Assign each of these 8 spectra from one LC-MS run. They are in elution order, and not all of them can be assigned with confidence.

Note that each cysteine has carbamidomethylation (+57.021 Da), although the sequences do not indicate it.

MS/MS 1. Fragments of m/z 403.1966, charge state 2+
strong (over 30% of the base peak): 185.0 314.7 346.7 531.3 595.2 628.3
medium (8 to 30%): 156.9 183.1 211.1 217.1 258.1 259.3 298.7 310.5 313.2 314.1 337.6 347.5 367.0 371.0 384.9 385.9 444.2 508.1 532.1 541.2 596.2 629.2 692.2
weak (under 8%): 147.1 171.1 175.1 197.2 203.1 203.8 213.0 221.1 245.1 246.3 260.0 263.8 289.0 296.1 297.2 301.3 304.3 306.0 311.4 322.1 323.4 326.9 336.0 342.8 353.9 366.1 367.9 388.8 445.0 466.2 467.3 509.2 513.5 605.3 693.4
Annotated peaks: none made
Proposed peptides: no confident match

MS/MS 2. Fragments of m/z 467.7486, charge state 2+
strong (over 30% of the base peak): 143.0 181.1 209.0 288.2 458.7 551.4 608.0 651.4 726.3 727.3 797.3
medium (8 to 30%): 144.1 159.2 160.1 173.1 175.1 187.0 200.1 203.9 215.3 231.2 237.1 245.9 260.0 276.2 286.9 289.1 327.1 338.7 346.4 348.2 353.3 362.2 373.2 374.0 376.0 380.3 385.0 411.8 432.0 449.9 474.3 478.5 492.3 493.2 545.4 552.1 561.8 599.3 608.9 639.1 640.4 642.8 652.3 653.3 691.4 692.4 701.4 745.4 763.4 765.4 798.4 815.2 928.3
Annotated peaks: 175.1 y(1); 492.3 y(4); 726.3 y(6); 797.3 y(7); 209.0 b(2); 181.1 a(2); 458.7 prec-H2O++; 727.3 y(6) M+1; 798.4 y(7) M+1
Proposed peptides: {"HASFLFGR": "80%"}

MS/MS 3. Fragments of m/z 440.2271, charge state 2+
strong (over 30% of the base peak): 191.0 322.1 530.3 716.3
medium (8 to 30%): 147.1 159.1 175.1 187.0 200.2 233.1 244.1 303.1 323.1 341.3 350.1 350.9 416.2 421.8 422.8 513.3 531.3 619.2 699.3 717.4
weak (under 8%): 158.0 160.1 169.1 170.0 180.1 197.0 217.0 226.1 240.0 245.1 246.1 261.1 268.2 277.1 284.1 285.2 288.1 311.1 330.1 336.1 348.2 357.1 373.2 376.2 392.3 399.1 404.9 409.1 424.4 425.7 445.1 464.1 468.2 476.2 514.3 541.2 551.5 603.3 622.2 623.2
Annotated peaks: 175.1 y(1); 303.1 y(3); 416.2 y(4); 530.3 y(5); 716.3 y(6); 350.1 b(2); 464.1 b(3); 513.3 y(5)-NH3; 322.1 a(2); 159.1 imm W; 514.3 y(5)-NH3 M+1; 531.3 y(5) M+1; 717.4 y(6) M+1
Proposed peptides: {"YWNLGAR": "98%"}

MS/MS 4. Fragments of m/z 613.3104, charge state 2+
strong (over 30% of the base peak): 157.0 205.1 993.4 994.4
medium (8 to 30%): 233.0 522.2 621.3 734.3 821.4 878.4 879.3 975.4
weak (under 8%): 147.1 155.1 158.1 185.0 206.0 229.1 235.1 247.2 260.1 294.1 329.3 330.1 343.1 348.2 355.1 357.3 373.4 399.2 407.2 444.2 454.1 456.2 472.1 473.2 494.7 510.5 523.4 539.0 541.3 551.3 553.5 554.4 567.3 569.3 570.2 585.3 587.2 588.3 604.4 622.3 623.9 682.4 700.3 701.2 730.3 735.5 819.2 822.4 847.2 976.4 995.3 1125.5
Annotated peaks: none made
Proposed peptides: unassigned

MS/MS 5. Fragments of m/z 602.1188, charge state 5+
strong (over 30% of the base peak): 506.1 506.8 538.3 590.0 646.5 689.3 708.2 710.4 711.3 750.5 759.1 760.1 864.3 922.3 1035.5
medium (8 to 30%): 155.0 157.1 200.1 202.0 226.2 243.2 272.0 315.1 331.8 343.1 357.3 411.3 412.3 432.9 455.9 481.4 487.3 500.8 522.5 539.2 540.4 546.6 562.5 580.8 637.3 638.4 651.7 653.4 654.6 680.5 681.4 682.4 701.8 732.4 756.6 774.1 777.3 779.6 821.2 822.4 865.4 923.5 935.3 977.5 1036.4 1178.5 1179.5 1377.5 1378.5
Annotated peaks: none made
Proposed peptides: no reliable match

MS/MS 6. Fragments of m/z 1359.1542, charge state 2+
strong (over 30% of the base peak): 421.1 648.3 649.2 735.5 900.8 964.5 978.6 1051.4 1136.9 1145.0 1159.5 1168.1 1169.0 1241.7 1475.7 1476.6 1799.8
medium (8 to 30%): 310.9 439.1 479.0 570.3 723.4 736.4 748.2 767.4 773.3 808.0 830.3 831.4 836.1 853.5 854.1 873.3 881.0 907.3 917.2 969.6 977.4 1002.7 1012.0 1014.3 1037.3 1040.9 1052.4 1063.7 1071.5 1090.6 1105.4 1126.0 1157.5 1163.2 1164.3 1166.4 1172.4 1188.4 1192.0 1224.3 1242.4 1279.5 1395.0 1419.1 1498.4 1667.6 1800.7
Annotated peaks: none made
Proposed peptides: none found

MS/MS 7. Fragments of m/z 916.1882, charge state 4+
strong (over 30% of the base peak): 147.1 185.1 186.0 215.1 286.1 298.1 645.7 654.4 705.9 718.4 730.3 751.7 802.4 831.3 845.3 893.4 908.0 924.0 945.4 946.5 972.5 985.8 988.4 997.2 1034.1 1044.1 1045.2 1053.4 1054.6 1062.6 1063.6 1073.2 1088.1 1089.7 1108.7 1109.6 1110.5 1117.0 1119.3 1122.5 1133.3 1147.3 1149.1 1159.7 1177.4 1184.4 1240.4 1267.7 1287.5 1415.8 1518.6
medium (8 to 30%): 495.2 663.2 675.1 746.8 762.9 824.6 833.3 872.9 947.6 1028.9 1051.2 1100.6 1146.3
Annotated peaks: none made
Proposed peptides: unassigned

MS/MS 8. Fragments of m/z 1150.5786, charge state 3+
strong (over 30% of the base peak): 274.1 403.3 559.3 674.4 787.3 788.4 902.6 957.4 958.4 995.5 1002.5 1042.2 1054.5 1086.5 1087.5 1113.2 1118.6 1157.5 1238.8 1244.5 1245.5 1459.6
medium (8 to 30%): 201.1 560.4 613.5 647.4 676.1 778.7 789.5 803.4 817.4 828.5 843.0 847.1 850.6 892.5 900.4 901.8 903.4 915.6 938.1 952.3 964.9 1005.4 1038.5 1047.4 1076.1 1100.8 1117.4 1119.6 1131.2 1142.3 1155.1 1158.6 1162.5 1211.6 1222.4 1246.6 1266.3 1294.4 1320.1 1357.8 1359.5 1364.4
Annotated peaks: 274.1 y(2); 403.3 y(3); 559.3 y(5); 674.4 y(6); 787.3 y(7); 900.4 y(8); 957.4 y(9); 1086.5 y(10); 1157.5 y(11); 1244.5 y(12); 676.1 b(7); 847.1 b(17)++; 1047.4 b(21)++; 560.4 y(5) M+1; 958.4 y(9) M+1; 1158.6 y(11) M+1; 1245.5 y(12) M+1
Proposed peptides: {"GVVSEGM(ox)ILSAATEDDTSLVTISAEGIIDGVEVR": "90%"}

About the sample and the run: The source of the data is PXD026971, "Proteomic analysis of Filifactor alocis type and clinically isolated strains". Species of origin: Filifactor alocis. The study compares the whole proteomes of a Filifactor alocis reference strain and nine clinical oral isolates by label-free quantification, in triplicate cultures per strain. Strains carrying the RTX toxin gene ftxA are compared with strains lacking it. Proteolysis: trypsin. Instrument used: Orbitrap Fusion. Fragmentation used: HCD. Fragment masses are of low resolution, good to about 0.5 m/z.